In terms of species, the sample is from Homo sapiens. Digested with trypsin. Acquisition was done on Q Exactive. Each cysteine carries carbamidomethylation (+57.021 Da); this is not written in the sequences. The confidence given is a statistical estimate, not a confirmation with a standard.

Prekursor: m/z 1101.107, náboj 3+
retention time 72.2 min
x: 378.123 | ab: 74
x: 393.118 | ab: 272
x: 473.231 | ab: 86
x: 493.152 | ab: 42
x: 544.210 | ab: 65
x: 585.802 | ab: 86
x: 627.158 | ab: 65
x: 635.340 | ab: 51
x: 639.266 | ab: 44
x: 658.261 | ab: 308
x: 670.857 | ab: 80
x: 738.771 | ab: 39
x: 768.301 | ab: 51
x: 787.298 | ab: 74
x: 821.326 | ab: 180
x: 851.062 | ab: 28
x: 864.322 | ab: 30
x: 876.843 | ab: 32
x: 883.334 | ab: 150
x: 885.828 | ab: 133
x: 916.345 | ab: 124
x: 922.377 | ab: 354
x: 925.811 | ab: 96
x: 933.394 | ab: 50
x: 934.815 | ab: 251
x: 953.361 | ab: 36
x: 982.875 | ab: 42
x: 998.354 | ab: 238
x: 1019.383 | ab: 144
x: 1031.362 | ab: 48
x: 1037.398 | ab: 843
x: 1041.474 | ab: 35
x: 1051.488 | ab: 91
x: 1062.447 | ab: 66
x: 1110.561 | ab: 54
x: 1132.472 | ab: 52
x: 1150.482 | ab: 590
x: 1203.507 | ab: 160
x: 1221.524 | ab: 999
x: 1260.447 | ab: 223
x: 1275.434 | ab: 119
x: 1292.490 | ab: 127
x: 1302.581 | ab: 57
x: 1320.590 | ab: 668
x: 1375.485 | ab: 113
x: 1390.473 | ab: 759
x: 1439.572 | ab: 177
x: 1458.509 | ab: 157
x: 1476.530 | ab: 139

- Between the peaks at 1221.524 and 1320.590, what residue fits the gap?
  The gap comes to 99.066. The residue that fits is valine (V), residue mass 99.068.

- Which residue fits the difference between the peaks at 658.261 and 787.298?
  The residue mass of glutamate (E) is 129.043, which matches the gap of 129.037.

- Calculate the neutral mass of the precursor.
  The value is 3300.299 Da, the product of (m/z − 1.00728) and 3.

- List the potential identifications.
  S[Phospho]PQPPAEEDEDDFDDTLVAIDTYNCDLH (confidence 0.99)

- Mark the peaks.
    393.118 b3
  544.210 y4
  639.266 int PPAEED
  658.261 b6
  787.298 b7
  821.326 y6
  916.345 b8
  922.377 y7
  933.394 b9-H3PO4
  1019.383 y8-H2O
  1031.362 b9
  1037.398 y8
  1062.447 b10-H3PO4
  1132.472 y9-H2O
  1150.482 y9
  1203.507 y10-H2O
  1221.524 y10
  1275.434 b11
  1292.490 b12-H3PO4
  1302.581 y11-H2O
  1320.590 y11
  1390.473 b12
  1439.572 b13-H3PO4